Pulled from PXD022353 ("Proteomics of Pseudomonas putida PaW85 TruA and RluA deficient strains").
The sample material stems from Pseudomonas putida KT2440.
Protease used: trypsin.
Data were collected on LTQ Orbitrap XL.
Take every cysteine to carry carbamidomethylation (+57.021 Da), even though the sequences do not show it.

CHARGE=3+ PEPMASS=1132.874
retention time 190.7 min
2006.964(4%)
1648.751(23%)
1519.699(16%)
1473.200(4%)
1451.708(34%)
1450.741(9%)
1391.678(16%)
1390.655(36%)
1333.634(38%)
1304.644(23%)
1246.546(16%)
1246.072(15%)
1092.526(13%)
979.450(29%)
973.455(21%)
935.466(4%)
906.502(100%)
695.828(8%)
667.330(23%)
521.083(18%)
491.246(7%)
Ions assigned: 491.25 y4, 979.45 y8, 1092.53 y9 +L, 1333.63 y12 +PGS, 667.33 y12++, 1390.66 y13 +G, 695.83 y13++, 1519.70 y14 +E, 1648.75 y15 +E, 973.46 y18++ +PTV, 1246.07 y23++, 906.50 b8, 1304.64 b12, 1451.71 b13 +F, 2006.96 b18
Proposed peptides:
1. SRFTLSTLPAN(deam)DFPTVEEGPGSLTCNLEQSK - 0.85
2. something else - 0.15
Modified residues: deamidation on N11; Molecular formula: C146H230N38O53S; Theoretical neutral mass: 3395.6191 Da; Intensity explained: 86%; Bond coverage: 10 of 30; From protein: Beta sliding clamp (dnaN, P0A120); Residues: 104-134; Neutral mass: 3395.600 Da; Order not shown by the fragments: S1-L8, P9-D12, P14-V16, P20-S22, T24-L27, E28-K31